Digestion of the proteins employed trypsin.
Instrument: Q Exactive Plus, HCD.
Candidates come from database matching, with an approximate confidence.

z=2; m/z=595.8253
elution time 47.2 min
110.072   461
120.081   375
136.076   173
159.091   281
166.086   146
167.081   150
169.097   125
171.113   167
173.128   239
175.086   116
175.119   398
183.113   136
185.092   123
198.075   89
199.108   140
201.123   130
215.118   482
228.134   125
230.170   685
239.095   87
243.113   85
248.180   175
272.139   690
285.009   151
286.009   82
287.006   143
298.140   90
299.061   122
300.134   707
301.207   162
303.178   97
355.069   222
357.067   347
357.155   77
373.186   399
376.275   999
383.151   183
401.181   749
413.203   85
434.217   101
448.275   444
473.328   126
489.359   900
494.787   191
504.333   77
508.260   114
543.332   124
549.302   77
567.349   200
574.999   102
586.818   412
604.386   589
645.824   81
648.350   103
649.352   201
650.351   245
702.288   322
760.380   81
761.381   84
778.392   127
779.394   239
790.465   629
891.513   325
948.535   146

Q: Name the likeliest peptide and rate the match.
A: ERDWDIK(+229.16) 0.90

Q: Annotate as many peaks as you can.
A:
Imm-W	159.091
cleaved tag	230.170
a3	373.186
y1	376.275
b3	401.181
y2	489.359
parent-H2O(2+)	586.818
y3	604.386
b5	702.288
y4	790.465